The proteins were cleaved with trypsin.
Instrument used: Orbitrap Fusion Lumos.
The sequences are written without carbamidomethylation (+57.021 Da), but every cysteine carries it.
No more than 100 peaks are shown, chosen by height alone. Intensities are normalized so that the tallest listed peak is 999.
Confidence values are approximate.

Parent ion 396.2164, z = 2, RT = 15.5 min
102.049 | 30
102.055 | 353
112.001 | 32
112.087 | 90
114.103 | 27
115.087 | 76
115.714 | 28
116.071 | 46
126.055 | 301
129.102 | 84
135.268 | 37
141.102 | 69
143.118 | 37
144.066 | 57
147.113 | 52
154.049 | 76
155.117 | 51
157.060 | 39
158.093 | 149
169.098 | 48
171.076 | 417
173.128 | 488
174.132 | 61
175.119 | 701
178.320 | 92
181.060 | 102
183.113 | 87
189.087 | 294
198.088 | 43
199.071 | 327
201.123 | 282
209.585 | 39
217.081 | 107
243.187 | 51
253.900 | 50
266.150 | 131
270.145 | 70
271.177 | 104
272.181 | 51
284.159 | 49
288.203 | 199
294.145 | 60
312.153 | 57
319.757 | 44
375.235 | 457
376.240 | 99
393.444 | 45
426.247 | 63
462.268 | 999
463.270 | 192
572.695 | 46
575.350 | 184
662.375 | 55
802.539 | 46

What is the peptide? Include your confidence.
ESLSSLR
How sure: almost certain
Also possible: -

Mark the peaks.
m/z 102.055: a1
m/z 112.087: imm(R-NH3)
m/z 158.093: y1-NH3
m/z 173.128: int. SL-CO
m/z 174.132: int. SL-CO isotope
m/z 175.119: y1
m/z 183.113: int. SL-H2O
m/z 189.087: a2
m/z 199.071: b2-H2O
m/z 201.123: int. SL
m/z 217.081: b2
m/z 271.177: y2-NH3
m/z 288.203: y2
m/z 312.153: b3-H2O
m/z 375.235: y3
m/z 376.240: y3 isotope
m/z 462.268: y4
m/z 463.270: y4 isotope
m/z 575.350: y5